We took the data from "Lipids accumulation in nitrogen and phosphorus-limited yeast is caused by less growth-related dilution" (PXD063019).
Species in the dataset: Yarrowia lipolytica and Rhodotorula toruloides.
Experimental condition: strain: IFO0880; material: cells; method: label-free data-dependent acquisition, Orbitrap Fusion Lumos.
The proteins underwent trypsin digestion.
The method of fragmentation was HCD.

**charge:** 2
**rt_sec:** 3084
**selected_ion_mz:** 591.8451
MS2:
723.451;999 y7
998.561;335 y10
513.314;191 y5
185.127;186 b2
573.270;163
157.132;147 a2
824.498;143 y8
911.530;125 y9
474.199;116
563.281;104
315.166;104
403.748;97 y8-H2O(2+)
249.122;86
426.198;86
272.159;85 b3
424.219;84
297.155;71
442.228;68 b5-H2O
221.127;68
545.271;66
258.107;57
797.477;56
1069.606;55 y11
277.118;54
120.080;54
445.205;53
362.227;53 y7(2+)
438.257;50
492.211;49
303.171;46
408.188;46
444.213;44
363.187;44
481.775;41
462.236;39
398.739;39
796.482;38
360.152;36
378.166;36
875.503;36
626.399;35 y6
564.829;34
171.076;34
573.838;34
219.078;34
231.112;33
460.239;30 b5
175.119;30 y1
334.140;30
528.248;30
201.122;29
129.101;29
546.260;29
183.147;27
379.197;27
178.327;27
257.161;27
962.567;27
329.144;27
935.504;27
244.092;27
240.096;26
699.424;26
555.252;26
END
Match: LASSTPLPLGAR - 99%
Modified residues: none
Elemental formula: C52H91N15O16
Monoisotopic mass: 1181.6768 Da
Error: -1.0 ppm
Backbone bonds with an ion: 8 of 11
Order not fixed by the main ion series: P8-A11